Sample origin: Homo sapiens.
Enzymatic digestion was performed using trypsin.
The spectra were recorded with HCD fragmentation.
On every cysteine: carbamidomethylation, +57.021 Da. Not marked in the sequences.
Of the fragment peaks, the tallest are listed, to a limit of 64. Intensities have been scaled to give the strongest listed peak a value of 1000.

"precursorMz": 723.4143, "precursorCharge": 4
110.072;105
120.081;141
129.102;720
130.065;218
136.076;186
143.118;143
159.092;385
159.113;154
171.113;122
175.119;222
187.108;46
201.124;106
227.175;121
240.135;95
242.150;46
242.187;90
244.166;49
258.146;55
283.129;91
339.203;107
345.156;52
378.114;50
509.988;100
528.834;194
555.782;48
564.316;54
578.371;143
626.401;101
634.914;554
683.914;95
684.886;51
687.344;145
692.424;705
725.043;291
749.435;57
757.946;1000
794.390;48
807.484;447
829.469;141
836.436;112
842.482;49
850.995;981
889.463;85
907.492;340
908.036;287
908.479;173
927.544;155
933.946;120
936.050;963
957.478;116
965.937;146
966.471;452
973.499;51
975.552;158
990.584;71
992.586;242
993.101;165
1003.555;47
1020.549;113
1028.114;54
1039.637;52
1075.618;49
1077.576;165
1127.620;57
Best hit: LKGYTSWAIGLSVMDLVGSILKNLRR, 0.98
PTMs: none | Formula: C131H220N36O35S | Calculated mass: 2889.6263 Da | Precursor mass error: +0.6 ppm | Intensity explained: 64% | From protein: L-lactate dehydrogenase C chain (LDHC, P07864) | Protein positions: 244-269 | Species: Homo sapiens | Precursor neutral mass: 2889.628 Da | Order not shown by the fragments: L1-K2, G3-W7, G18-R25
Fragment assignments: {"757.946": "y13++", "850.995": "y15++", "936.050": "y17++", "692.424": "y12++", "634.914": "y11++", "807.484": "y14++", "159.092": "immonium W", "992.586": "y18++", "175.119": "y1", "528.834": "y9++", "136.076": "immonium Y", "1077.576": "b10", "927.544": "y17-NH3++", "159.113": "SV-CO internal", "143.118": "IG-CO internal", "578.371": "y10++", "171.113": "IG internal", "227.175": "IL internal", "1020.549": "b9", "836.436": "b7", "201.124": "LS internal", "626.401": "y11-NH3++", "240.135": "GLS-H2O internal", "683.914": "y12-NH3++", "242.187": "b2", "889.463": "b8-H2O", "749.435": "y13-NH3++", "258.146": "GLS internal", "1028.114": "y19++", "1039.637": "y9-NH3", "345.156": "SWA internal", "842.482": "y15-NH3++", "187.108": "SV internal", "242.150": "AIG internal"}